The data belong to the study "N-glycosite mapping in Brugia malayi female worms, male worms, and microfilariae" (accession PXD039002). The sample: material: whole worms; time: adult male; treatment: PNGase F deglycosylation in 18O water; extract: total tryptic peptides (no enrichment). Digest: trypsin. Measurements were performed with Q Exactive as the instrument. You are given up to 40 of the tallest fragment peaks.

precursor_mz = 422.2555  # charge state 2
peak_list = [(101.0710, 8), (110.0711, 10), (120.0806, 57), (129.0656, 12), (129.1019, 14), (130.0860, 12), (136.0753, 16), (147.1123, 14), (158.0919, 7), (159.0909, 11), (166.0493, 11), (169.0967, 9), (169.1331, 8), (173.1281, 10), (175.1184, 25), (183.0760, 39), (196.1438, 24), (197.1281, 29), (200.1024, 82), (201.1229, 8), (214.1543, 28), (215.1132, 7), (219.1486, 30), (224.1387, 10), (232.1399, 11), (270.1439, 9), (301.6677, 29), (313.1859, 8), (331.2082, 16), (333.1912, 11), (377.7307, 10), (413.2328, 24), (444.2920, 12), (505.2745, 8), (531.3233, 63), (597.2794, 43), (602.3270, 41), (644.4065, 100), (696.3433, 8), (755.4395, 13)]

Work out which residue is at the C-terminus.
R = arginine.

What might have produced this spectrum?
#1 AQLSLVGR (confidence 99%)

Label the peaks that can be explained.
644.4065 = y6, 200.1024 = b2, 531.3233 = y5, 183.0760 = b2-NH3, 175.1184 = y1, 331.2082 = y3, 755.4395 = y7-NH3, 444.2920 = y4, 232.1399 = y2, 173.1281 = int LS-CO, 377.7307 = y7-H2O²⁺, 313.1859 = b3, 201.1229 = int LS, 101.0710 = Q immonium, 215.1132 = y2-NH3, 158.0919 = y1-NH3

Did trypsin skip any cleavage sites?
Zero missed sites.